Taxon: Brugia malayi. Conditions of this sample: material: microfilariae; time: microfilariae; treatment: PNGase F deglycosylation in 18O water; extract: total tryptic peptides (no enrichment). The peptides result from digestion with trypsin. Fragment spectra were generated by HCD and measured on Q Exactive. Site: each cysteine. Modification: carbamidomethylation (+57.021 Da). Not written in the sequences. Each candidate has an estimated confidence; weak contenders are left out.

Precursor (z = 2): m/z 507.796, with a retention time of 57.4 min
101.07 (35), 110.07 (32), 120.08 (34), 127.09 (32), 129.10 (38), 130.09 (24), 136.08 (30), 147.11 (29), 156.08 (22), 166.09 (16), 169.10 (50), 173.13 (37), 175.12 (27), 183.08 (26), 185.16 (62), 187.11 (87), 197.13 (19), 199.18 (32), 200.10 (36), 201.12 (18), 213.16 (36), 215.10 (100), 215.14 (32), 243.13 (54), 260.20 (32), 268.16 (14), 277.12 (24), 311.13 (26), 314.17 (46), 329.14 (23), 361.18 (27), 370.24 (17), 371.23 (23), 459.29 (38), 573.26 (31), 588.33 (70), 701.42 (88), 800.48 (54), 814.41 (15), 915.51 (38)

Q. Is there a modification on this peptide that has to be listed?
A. No, none to report.

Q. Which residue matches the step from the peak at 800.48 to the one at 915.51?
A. Measured gap 115.03 versus residue mass 115.03: a match to aspartate (D).

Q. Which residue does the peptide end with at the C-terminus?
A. That is lysine (K).

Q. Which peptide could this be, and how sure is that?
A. VDVLEAQLK (near certain)

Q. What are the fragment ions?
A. b2 215.10, y6 701.42, a2 187.11, y5 588.33, int VL-CO 185.16, int LE 243.13, y7 800.48, b3 314.17, y1-H2O 129.10, y8 915.51, y4 459.29, int AQ 200.10, int VL 213.16, Imm-Q 101.07, y2 260.20, int LE-CO 215.14, y1 147.11, int EAQ-H2O 311.13, y1-NH3 130.09, int EAQ 329.14, y3-NH3 371.23, y3-H2O 370.24

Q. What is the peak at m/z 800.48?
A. The ion y7 gives the peak at m/z 800.48; it corresponds to the last 7 residues (VLEAQLK), charge 1+.